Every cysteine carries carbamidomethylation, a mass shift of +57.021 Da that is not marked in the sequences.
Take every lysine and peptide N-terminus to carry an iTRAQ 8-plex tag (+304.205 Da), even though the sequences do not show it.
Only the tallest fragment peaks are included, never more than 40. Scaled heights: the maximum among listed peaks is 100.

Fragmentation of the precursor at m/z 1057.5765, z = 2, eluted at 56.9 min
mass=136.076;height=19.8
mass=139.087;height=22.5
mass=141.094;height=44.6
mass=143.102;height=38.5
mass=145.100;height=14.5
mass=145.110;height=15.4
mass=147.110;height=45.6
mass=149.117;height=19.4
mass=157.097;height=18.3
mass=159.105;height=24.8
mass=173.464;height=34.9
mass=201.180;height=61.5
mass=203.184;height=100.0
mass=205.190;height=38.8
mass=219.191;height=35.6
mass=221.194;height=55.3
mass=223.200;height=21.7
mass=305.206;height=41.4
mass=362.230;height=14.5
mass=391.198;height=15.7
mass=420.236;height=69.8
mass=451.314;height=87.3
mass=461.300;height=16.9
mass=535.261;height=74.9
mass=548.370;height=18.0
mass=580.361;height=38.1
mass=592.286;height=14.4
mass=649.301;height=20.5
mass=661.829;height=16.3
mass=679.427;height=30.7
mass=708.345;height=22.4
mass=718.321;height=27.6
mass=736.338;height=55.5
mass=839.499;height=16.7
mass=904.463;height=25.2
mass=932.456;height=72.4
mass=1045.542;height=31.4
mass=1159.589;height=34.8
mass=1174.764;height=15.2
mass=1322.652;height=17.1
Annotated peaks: y1 +K 451.314 | y2 +E 580.361 | y3 +V 679.427 | b1 +D 420.236 | b2 +D 535.261 | b3 +G 592.286 | b4 +G 649.301 | b5 +S 736.338 | b7 +PV 932.456 | b8 +I 1045.542 | b9 +N 1159.589 | b10 +Y 1322.652 | b5-H2O 718.321 | a5 708.345 | a7 904.463 | internal INY 391.198 | Imm-Y 136.076
Interpretation: DDGGSPVINYIVEK
Posterior probability: 99%
Runners-up: -
PTMs: only the fixed ones | Chemical formula: C80[13C]14H152N22[15N]2O30 | Calculated mass: 2113.1517 Da | Precursor error: -6.2 ppm | Bonds covered: 12 of 13 | Observed mass: 2113.138 Da | Residues whose order the peaks leave open: P6-V7

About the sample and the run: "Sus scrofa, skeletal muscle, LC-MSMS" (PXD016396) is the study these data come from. This sample is of Sus scrofa domesticus origin. Experimental condition: run type: fraction series; strain: Duroc x Landrace x Large White crossbred; material: longissimus dorsi skeletal muscle; multiplexed diets: control (1.31% lysine), lysine deficiency (0.83% lysine), lysine rescue, pooled reference; fraction: 10. Proteolysis: trypsin. The mass spectrometer used was Orbitrap Fusion, with HCD as the fragmentation method.